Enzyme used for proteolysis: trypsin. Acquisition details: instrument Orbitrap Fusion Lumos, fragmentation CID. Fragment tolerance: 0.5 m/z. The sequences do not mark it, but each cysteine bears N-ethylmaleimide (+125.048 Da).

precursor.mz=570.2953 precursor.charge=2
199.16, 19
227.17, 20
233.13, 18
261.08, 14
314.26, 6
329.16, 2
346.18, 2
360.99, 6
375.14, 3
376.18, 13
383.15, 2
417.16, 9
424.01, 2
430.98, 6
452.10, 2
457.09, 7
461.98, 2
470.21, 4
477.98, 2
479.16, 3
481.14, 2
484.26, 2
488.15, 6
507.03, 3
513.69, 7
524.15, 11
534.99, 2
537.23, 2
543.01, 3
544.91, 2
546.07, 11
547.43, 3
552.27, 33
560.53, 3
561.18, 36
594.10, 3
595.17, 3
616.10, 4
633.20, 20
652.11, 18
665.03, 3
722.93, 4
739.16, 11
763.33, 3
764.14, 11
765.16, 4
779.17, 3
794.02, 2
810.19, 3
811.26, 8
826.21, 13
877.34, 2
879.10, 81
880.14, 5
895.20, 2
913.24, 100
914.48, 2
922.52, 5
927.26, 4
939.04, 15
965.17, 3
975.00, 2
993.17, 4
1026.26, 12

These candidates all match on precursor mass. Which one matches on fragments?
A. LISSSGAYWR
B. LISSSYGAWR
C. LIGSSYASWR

The peptide is LISSSGAYWR (A).

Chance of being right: 0.99
Annotated peaks: a2 = 199.16 | b2 = 227.17 | y2 = 360.99 | b4-H2O = 383.15 | y8++ = 457.09 | b5 = 488.15 | y3-NH3 = 507.03 | y9++ = 513.69 | y3 = 524.15 | precursor-H2O++ = 561.18 | y4 = 595.17 | b7 = 616.10 | y5 = 652.11 | y6 = 739.16 | b8 = 779.17 | y7 = 826.21 | y8-H2O = 895.20 | y8 = 913.24 | y9 = 1026.26